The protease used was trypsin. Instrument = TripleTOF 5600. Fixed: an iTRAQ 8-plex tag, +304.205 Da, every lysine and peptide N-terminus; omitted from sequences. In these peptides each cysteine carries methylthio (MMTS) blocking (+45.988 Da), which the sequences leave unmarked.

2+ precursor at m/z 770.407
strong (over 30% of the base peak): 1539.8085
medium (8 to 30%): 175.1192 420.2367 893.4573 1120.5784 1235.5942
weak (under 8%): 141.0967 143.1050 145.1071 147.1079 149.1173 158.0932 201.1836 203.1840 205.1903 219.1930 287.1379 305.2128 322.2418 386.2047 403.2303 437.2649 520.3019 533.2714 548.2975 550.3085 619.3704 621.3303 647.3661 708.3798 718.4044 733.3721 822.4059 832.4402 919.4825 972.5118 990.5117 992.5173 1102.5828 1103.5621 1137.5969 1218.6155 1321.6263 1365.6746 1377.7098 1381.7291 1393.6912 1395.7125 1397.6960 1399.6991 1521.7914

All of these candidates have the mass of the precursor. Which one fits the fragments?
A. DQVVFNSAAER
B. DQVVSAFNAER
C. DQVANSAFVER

Select C (DQVANSAFVER). In terms of matched b and y ions, the counts are 9 for A, 8 for B and 18 for C.

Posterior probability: 99%
Ion assignments: 158.0932 y1-NH3; 175.1192 y1; 287.1379 y2-NH3; 305.2128 whole tag; 386.2047 y3-NH3; 403.2303 y3; 420.2367 b1; 520.3019 a2; 533.2714 y4-NH3; 548.2975 b2; 550.3085 y4; 619.3704 a3; 621.3303 y5; 647.3661 b3; 708.3798 y6; 718.4044 b4; 822.4059 y7; 832.4402 b5; 893.4573 y8; 919.4825 b6; 972.5118 b7-H2O; 990.5117 b7; 992.5173 y9; 1102.5828 y10-H2O; 1103.5621 y10-NH3; 1120.5784 y10; 1137.5969 b8; 1365.6746 b10; 1539.8085 prec